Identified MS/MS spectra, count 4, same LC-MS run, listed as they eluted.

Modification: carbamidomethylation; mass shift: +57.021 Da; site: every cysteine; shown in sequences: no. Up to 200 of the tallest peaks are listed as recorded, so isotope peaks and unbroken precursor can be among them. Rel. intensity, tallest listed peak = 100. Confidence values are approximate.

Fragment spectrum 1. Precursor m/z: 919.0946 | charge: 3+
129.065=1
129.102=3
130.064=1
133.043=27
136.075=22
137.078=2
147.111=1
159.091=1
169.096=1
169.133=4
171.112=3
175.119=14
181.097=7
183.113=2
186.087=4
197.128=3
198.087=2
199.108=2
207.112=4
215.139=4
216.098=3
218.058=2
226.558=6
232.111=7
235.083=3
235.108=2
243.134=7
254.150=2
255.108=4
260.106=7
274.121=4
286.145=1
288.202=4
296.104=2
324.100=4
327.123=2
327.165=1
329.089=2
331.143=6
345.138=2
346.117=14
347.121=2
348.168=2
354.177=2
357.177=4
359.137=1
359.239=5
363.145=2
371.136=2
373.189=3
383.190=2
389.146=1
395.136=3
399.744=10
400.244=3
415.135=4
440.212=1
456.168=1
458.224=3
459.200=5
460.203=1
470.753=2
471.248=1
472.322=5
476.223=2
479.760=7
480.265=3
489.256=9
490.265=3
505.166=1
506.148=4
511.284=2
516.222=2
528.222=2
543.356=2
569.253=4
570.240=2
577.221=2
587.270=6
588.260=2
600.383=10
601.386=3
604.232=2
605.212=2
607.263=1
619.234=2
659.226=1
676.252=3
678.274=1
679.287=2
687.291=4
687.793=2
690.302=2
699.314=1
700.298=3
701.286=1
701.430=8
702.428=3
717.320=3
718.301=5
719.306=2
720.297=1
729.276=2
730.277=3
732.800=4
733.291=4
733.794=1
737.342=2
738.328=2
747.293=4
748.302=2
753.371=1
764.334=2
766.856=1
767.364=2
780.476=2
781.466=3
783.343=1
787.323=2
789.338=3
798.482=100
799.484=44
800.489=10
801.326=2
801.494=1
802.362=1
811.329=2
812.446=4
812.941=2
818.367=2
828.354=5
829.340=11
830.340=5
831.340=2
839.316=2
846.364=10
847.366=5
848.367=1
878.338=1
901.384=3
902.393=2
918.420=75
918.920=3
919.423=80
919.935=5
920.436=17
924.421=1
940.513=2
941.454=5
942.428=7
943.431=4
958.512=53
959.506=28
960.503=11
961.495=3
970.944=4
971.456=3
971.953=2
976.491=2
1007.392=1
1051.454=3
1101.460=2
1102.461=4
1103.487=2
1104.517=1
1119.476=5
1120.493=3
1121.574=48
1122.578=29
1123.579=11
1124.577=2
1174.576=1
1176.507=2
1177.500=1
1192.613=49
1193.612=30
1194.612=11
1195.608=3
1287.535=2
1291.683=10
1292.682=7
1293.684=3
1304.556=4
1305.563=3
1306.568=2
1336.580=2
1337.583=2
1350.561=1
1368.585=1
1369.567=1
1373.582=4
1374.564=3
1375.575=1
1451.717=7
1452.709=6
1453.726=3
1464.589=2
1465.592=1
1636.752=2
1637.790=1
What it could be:
#1 LENTECVLCGQCVAYCPTGALAIR [very strong, 99%]
Identified fragments: int. GA at 129.065 | imm. C(cam) at 133.043 | imm. Y at 136.075 | imm. Y isotope at 137.078 | int. VA at 171.112 | y1 at 175.119 | int. PT-H2O at 181.097 | int. GQ at 186.087 | int. NT-H2O at 198.087 | int. PT at 199.108 | int. AY-CO at 207.112 | a2 at 215.139 | int. NT at 216.098 | int. CG at 218.058 | int. CV-CO at 232.111 | int. AY at 235.108 | b2 at 243.134 | int. CV at 260.106 | int. LC at 274.121 | y2 at 288.202 | int. YC-CO at 296.104 | int. YC at 324.100 | int. PTGA at 327.165 | int. LCG at 331.143 | int. ENT at 345.138 | int. CGQ at 346.117 | int. CGQ isotope at 347.121 | b3 at 357.177 | int. CPT at 359.137 | y3 at 359.239 | int. ECV-H2O at 371.136 | int. CVL at 373.189 | int. ECV at 389.146 | int. AYC at 395.136 | y8 2+ at 399.744 | y8 2+ isotope at 400.244 | b4-H2O at 440.212 | b4 at 458.224 | int. LCGQ at 459.200 | int. LCGQ isotope at 460.203 | y9-H2O 2+ at 470.753 | y9-NH3 2+ at 471.248 | y4 at 472.322 | y9 2+ at 479.760 | y9 2+ isotope at 480.265 | int. CGQC at 506.148 | int. PTGALA at 511.284 | y5 at 543.356 | b5-H2O at 569.253 | b5-NH3 at 570.240 | b5 at 587.270 | y6 at 600.383 | y6 isotope at 601.386 | y7 at 701.430 | y7 isotope at 702.428 | a6 at 719.306 | b6-NH3 at 730.277 | b6 at 747.293 | b6 isotope at 748.302 | y8-H2O at 780.476 | y8 at 798.482 | y8 isotope at 799.484 | y8 2nd isotope at 800.489 | y8 3rd isotope at 801.494 | a7 at 818.367 | b7-H2O at 828.354 | b7-NH3 at 829.340 | b7-NH3 isotope at 830.340 | b7-NH3 2nd isotope at 831.340 | b7 at 846.364 | b7 isotope at 847.366 | b7 2nd isotope at 848.367 | b8-NH3 at 942.428 | b8-NH3 isotope at 943.431 | y9 at 958.512 | b9-H2O at 1101.460 | b9-NH3 at 1102.461 | b9 at 1119.476 | y10 at 1121.574 | y10 isotope at 1122.578 | y10 2nd isotope at 1123.579 | y10 3rd isotope at 1124.577 | b10 at 1176.507 | y11 at 1192.613 | y11 isotope at 1193.612 | y11 2nd isotope at 1194.612 | y11 3rd isotope at 1195.608 | b11-NH3 at 1287.535 | y12 at 1291.683 | y12 isotope at 1292.682 | y12 2nd isotope at 1293.684 | b11 at 1304.556 | b11 isotope at 1305.563 | b11 2nd isotope at 1306.568 | y13 at 1451.717 | y13 isotope at 1452.709 | b12 at 1464.589 | b12 isotope at 1465.592

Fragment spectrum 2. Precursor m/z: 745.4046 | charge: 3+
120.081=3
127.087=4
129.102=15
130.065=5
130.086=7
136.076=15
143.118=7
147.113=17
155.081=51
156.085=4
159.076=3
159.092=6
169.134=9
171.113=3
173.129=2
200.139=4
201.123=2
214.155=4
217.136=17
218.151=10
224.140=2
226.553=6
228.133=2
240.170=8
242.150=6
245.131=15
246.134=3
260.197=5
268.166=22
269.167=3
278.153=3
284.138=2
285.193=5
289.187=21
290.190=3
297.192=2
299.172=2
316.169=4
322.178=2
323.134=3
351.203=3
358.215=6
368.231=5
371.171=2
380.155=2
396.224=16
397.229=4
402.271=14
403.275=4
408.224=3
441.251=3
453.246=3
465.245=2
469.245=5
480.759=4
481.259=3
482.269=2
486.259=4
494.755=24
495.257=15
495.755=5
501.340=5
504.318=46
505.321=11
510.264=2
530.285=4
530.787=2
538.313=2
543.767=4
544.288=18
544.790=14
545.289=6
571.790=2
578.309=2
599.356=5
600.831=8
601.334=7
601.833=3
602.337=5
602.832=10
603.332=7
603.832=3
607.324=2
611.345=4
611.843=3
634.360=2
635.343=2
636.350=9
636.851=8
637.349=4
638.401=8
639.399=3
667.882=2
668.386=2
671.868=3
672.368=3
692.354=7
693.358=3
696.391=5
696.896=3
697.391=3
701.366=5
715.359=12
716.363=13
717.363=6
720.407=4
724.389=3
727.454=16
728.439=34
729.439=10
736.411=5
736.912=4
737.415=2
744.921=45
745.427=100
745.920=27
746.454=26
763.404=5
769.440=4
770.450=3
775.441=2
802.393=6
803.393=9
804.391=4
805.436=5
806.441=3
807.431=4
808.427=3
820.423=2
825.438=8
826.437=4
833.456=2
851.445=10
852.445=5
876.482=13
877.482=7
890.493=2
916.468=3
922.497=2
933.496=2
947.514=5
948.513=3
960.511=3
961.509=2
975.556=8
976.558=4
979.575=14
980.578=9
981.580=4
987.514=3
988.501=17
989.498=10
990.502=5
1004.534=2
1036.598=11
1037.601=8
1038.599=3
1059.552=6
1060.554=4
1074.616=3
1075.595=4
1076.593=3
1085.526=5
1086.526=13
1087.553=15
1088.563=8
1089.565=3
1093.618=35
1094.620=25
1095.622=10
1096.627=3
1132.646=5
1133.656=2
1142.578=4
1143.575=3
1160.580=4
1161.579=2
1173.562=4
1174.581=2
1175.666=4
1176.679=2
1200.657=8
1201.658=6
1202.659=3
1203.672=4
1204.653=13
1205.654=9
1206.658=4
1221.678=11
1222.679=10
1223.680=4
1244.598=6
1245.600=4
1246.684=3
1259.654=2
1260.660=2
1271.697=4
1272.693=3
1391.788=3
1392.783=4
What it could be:
#1 RLPNGWTYATVVLEKDLMK [very strong, 99%]
Identified fragments: b2-NH3 2+ at 127.087 | y1-H2O at 129.102 | y1-NH3 at 130.086 | imm. Y at 136.076 | y1 at 147.113 | imm. W at 159.092 | y2 at 278.153 | b8 2+ at 494.755 | b8 2+ isotope at 495.257 | b8 2+ 2nd isotope at 495.755 | b5 at 538.313 | b10-H2O 2+ at 571.790 | y5 at 634.360 | y12-H2O 2+ at 696.391 | y12-H2O 2+ isotope at 696.896 | b6 at 724.389 | b13 2+ at 736.411 | b13 2+ isotope at 736.912 | b13 2+ 2nd isotope at 737.415 | y6 at 763.404 | b7-H2O at 807.431 | b7-H2O isotope at 808.427 | b7 at 825.438 | b7 isotope at 826.437 | y7 at 876.482 | y7 isotope at 877.482 | b16 2+ at 922.497 | a8 at 960.511 | a8 isotope at 961.509 | y8 at 975.556 | y8 isotope at 976.558 | b8 at 988.501 | b8 isotope at 989.498 | b8 2nd isotope at 990.502 | b9 at 1059.552 | b9 isotope at 1060.554 | y9 at 1074.616 | b10-H2O at 1142.578 | b10-H2O isotope at 1143.575 | b10 at 1160.580 | b10 isotope at 1161.579 | y10 at 1175.666 | y10 isotope at 1176.679 | b11 at 1259.654 | b11 isotope at 1260.660
Another precursor seems to contribute: IMASPWSPPGWMK [z=2] - b2 at 245.131 | b3 at 316.169 | y6 at 715.359 | y7 at 802.393 | y9 at 1085.526

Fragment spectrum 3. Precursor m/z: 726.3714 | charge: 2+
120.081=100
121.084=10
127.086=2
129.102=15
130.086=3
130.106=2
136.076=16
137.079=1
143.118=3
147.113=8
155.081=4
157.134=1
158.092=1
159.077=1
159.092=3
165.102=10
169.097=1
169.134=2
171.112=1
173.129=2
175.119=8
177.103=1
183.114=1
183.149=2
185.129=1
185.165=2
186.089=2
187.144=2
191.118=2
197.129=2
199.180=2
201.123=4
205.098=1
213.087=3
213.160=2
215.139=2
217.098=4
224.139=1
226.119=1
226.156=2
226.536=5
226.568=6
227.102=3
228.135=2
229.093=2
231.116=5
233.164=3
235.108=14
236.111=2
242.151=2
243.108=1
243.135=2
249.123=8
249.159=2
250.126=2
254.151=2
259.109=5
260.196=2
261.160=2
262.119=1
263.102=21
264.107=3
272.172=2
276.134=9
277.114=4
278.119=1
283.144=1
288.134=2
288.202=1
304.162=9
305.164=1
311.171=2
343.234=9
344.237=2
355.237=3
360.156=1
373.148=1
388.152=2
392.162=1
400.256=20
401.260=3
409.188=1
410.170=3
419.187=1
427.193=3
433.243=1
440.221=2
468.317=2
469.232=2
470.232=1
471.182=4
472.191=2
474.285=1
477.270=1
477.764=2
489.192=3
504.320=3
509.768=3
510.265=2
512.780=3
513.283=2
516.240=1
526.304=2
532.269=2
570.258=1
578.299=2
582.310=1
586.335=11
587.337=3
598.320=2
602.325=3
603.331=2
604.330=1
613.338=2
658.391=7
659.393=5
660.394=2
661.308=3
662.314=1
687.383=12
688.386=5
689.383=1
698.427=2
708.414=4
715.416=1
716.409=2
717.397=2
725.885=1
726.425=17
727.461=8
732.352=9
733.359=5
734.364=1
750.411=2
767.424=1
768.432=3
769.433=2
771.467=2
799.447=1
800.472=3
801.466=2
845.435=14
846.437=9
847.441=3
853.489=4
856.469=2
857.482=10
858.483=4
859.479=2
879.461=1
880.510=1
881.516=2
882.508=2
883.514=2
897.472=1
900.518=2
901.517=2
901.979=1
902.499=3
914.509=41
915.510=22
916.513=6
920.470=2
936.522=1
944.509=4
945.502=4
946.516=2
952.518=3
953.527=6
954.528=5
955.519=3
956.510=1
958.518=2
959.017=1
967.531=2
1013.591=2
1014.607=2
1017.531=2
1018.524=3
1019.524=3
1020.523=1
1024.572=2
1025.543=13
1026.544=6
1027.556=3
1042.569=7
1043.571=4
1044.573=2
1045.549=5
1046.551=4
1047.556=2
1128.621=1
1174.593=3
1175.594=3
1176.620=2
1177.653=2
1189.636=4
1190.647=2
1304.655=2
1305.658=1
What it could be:
#1 FDFQGGITWGPVK [very strong, 99%]
Identified fragments: imm. F at 120.081 | imm. F isotope at 121.084 | int. GP-CO at 127.086 | y1-H2O at 129.102 | y1-NH3 at 130.086 | y1-H2O isotope at 130.106 | int. GI-CO at 143.118 | y1 at 147.113 | int. GP at 155.081 | int. QG-CO at 158.092 | imm. W at 159.092 | int. PV-CO at 169.134 | int. GI at 171.112 | int. QG at 186.089 | int. IT-CO at 187.144 | int. PV at 197.129 | int. IT at 215.139 | int. GGI at 228.135 | a2 at 235.108 | a2 isotope at 236.111 | int. QGG at 243.108 | int. GPV at 254.151 | b2 at 263.102 | b2 isotope at 264.107 | int. FQ at 276.134 | int. TW at 288.134 | y3 at 343.234 | y3 isotope at 344.237 | b3-H2O at 392.162 | y4 at 400.256 | y4 isotope at 401.260 | b3 at 410.170 | y10-H2O 2+ at 512.780 | y10-H2O 2+ isotope at 513.283 | y5 at 586.335 | y5 isotope at 587.337 | y6 at 687.383 | y6 isotope at 688.386 | y6 2nd isotope at 689.383 | y7 at 800.472 | y8 at 857.482 | y8 isotope at 858.483 | y8 2nd isotope at 859.479 | y9 at 914.509 | y9 isotope at 915.510 | y9 2nd isotope at 916.513 | y10-NH3 at 1025.543 | y10-NH3 isotope at 1026.544 | y10-NH3 2nd isotope at 1027.556 | y10 at 1042.569 | y10 isotope at 1043.571 | y10 2nd isotope at 1044.573 | y11 at 1189.636 | y11 isotope at 1190.647 | y12 at 1304.655 | y12 isotope at 1305.658

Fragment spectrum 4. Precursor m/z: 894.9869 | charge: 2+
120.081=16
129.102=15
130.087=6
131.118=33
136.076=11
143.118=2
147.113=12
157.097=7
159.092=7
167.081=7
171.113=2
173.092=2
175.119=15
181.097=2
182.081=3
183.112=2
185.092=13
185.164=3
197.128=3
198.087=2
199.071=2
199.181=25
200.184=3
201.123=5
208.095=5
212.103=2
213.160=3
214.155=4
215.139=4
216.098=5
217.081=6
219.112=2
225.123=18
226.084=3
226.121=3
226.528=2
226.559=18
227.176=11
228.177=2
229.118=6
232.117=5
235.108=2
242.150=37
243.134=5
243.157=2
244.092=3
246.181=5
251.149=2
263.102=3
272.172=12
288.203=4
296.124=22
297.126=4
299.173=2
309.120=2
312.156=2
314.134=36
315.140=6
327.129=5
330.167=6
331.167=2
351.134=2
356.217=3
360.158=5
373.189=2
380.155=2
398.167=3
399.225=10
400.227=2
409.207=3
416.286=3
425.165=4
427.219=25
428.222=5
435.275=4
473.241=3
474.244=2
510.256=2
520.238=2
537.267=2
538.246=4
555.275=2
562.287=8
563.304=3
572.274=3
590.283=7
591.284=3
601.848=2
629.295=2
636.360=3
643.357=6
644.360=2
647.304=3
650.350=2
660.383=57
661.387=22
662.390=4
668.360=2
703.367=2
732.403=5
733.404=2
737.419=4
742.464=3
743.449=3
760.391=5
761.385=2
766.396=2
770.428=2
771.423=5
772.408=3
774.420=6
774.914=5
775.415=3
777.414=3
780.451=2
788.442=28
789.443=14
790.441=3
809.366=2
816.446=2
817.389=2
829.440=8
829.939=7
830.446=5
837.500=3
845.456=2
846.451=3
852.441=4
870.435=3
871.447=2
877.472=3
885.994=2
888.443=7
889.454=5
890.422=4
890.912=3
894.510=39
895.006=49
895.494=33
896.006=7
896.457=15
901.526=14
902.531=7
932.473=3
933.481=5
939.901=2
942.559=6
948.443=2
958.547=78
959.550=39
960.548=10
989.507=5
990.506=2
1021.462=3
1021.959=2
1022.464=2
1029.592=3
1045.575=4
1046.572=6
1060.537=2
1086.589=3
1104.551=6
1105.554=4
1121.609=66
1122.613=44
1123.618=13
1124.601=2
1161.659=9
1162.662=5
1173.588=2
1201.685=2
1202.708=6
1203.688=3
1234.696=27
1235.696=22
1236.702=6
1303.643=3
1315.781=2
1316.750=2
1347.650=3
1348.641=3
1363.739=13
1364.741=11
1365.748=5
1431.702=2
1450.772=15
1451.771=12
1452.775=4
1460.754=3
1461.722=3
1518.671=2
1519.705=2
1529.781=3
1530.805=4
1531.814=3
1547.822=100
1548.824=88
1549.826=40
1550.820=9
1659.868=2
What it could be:
#1 IQPSELYGLQPQFLR [very strong, 99%]
Identified fragments: imm. F at 120.081 | imm. Y at 136.076 | int. GL-CO at 143.118 | int. PS-CO at 157.097 | int. PS-H2O at 167.081 | int. GL at 171.113 | y1 at 175.119 | int. PS at 185.092 | int. SE-H2O at 199.071 | a2 at 214.155 | int. EL-CO at 215.139 | int. SE at 217.081 | b2-NH3 at 225.123 | b2 at 242.150 | int. EL at 243.134 | y2 at 288.203 | int. PSE-H2O at 296.124 | int. PSE-H2O isotope at 297.126 | int. GLQ at 299.173 | int. SEL-H2O at 312.156 | int. PSE at 314.134 | int. PSE isotope at 315.140 | int. SEL at 330.167 | int. SEL isotope at 331.167 | int. PQF at 373.189 | b4-NH3 at 409.207 | int. PSEL at 427.219 | int. PSEL isotope at 428.222 | y3 at 435.275 | b5-H2O at 537.267 | b5-NH3 at 538.246 | b5 at 555.275 | int. PSELY at 590.283 | int. PSELY isotope at 591.284 | y5-NH3 at 643.357 | y5-NH3 isotope at 644.360 | int. PSELYG at 647.304 | b6-H2O at 650.350 | y5 at 660.383 | y5 isotope at 661.387 | y5 2nd isotope at 662.390 | b6 at 668.360 | y6-NH3 at 771.423 | y13 2+ at 774.420 | y6 at 788.442 | y6 isotope at 789.443 | y6 2nd isotope at 790.441 | y14-H2O 2+ at 829.440 | y14-H2O 2+ isotope at 829.939 | y14-H2O 2+ 2nd isotope at 830.446 | b8-H2O at 870.435 | b8 at 888.443 | b8 isotope at 889.454 | y7 at 901.526 | y7 isotope at 902.531 | y8 at 958.547 | y8 isotope at 959.550 | y8 2nd isotope at 960.548 | y9 at 1121.609 | y9 isotope at 1122.613 | y9 2nd isotope at 1123.618 | y10 at 1234.696 | y10 isotope at 1235.696 | y10 2nd isotope at 1236.702 | y11 at 1363.739 | y11 isotope at 1364.741 | y11 2nd isotope at 1365.748 | y12 at 1450.772 | y12 isotope at 1451.771 | y12 2nd isotope at 1452.775 | y13-NH3 at 1530.805 | y13-NH3 isotope at 1531.814 | y13 at 1547.822 | y13 isotope at 1548.824 | y13 2nd isotope at 1549.826 | y13 3rd isotope at 1550.820
Another precursor seems to contribute: LLENTAFDFNGNGWDHDTGYGLVK [z=3] - y1 at 147.113 | b2 at 227.176 | y2 at 246.181 | b3 at 356.217 | y4 at 416.286 | y7 at 737.419 | y8 at 852.441 | y9 at 989.507

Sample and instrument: The biological source of the sample is Fervidobacterium pennivorans DSM 9078. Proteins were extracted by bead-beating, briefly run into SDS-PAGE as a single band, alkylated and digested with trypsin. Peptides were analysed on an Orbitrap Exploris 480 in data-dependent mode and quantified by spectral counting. Recorded for this sample: strain: DSM 9078; genome: CP003260. For digestion, trypsin was used. The data come from Orbitrap Exploris 480.